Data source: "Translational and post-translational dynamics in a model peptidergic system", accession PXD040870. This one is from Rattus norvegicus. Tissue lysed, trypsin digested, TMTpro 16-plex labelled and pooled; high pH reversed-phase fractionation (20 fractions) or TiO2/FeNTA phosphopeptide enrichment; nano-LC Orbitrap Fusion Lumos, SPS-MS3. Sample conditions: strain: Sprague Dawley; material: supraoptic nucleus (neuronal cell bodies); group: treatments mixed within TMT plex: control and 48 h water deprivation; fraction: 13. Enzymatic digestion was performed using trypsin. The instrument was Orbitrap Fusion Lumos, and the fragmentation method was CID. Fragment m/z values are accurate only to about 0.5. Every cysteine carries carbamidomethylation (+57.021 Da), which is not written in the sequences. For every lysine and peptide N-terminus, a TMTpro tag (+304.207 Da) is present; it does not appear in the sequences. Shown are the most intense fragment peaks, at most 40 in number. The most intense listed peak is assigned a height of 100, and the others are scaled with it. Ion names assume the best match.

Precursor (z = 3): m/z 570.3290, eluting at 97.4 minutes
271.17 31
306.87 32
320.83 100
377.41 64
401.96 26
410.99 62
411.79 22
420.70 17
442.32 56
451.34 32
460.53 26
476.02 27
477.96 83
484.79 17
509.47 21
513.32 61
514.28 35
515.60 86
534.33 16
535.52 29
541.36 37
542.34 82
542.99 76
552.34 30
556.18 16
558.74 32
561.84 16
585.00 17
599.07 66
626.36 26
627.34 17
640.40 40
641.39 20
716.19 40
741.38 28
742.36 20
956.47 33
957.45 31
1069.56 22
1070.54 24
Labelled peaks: y(4) = 513.32, y(5) +I = 626.36, y(6) +D = 741.38, y(8) +SQ = 956.47, y(9) +L = 1069.56, y(9)++ = 535.52, y(10)++ +V = 585.00, b(1) +H = 442.32, b(2) +V = 541.36, b(2)++ = 271.17, b(3) +V = 640.40, b(3)++ = 320.83, b(4)++ +L = 377.41, b(5)++ +S = 420.70, b(6)++ +Q = 484.79, b(7)++ +D = 542.34, b(8)++ +I = 599.07, b(10)++ +PH = 716.19, b(11)+++ +I = 515.60, b(6)-H2O++ = 476.02, b(3) isotope = 641.39
Putative peptide: HVVLSQDIPHIF - very high, 99%
Mods: only the fixed ones
Chemical formula: C74[13C]7H126N18[15N]2O20
Calculated monoisotopic mass: 1707.9633 Da
Error: +1.1 ppm
Protein match: Prolow-density lipoprotein receptor-related protein 1 (Lrp1, G3V928)
Neutral mass: 1707.965 Da